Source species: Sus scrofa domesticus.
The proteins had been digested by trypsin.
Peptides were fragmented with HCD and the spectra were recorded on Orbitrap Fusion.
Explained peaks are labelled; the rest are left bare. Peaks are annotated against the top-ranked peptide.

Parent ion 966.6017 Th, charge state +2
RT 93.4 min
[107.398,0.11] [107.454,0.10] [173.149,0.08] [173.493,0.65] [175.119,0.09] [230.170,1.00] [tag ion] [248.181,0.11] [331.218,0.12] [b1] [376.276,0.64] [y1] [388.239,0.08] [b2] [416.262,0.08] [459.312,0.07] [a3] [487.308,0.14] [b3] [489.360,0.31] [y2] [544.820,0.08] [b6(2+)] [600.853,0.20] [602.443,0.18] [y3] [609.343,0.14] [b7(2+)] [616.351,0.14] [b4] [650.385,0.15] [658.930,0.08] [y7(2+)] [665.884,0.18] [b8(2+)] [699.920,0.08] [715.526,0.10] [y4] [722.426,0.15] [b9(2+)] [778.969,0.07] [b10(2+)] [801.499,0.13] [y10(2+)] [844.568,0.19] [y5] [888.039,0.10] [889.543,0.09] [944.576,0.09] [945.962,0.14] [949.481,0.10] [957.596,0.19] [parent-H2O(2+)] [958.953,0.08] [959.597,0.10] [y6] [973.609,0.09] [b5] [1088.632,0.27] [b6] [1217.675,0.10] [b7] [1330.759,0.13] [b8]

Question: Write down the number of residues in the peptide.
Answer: Its length is 11 residues.

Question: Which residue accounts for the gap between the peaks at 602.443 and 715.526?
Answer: A difference of 113.083 is observed; it matches leucine or isoleucine (L/I), residue mass 113.084.

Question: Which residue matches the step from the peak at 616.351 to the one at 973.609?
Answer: It works out to 357.258, which fits lysine (K) with a TMT 6/10/11-plex tag (residue mass 357.258).

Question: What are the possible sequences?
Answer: (tmt)-TGVEK(tmt)DEIILK(tmt) (high, 99%)

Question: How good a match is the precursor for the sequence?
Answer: theoretical_mz=966.6029; error=-1.2 ppm.